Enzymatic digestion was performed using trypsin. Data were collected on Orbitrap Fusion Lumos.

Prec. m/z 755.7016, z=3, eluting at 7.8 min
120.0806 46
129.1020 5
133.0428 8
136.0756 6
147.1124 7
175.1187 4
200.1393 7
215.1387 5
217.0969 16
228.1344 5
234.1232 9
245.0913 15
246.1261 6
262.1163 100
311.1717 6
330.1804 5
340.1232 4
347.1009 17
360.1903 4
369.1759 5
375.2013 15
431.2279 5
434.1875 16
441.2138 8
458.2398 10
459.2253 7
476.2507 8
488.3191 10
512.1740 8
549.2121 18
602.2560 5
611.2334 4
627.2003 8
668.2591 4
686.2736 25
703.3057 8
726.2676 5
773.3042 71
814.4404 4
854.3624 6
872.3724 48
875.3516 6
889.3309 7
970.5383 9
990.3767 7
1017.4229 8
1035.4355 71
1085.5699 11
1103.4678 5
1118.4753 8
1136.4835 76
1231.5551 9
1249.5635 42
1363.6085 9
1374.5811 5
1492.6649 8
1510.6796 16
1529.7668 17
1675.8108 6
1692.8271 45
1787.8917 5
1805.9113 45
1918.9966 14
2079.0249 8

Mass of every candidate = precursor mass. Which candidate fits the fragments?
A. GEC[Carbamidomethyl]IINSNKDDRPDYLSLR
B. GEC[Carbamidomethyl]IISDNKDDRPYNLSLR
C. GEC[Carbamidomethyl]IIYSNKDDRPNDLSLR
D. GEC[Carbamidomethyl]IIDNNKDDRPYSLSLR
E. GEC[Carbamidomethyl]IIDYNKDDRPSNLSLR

It is C, GEC[Carbamidomethyl]IIYSNKDDRPNDLSLR. The number of matched b and y ions is 7 for A, 7 for B, 11 for C, 7 for D and 7 for E.

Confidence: 99%
Peak identities: {"y15": 1805.9113, "y14": 1692.8271, "y13": 1529.7668, "b3": 347.1009, "y16": 1918.9966, "y9": 1085.5699, "y4": 488.3191, "y8": 970.5383, "y17": 2079.0249, "imm(C(cam))": 133.0428, "imm(Y)": 136.0756, "y14-NH3": 1675.8108, "y15-H2O": 1787.8917, "y7": 814.4404, "y1": 175.1187}